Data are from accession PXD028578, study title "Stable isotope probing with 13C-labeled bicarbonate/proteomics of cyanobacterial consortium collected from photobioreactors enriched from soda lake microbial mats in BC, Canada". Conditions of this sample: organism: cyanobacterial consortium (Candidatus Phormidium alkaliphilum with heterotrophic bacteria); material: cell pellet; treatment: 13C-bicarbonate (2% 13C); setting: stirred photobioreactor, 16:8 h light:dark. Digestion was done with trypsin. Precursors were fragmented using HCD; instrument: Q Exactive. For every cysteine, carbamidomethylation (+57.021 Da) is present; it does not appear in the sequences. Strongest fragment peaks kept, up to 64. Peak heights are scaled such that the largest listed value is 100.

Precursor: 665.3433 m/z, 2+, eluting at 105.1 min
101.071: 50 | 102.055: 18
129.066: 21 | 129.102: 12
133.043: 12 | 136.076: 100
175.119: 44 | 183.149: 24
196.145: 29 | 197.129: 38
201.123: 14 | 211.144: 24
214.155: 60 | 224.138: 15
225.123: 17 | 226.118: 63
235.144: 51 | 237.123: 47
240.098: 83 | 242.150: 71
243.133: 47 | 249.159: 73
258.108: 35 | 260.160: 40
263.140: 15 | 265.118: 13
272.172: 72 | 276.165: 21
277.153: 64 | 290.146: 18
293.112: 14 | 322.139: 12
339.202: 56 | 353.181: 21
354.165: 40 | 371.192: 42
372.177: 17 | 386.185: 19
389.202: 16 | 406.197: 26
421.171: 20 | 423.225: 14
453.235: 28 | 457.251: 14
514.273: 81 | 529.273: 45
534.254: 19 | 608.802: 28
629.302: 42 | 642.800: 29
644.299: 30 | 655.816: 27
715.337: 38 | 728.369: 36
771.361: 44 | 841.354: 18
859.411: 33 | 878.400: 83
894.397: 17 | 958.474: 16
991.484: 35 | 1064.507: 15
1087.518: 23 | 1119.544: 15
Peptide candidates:
1. LPQIYAN(+0.98)GAEPR - 0.99
Monoisotopic mass: 1328.6725 Da
Precursor mass error: -0.3 ppm
Bonds covered: 9 of 11
Matched peaks: 175.12 [y1 +R], 272.17 [y2 +P], 529.27 [y5 +GAE], 644.30 [y6 +N(+0.98)], 715.34 [y7 +A], 878.40 [y8 +Y], 991.48 [y9 +I], 1119.54 [y10 +Q], 608.80 [y11^2 +P], 211.14 [b2 +LP], 339.20 [b3 +Q], 183.15 [a2], 240.10 [int GAE-H2O], 258.11 [int GAE], 101.07 [Q immonium], 102.06 [E immonium], 136.08 [Y immonium]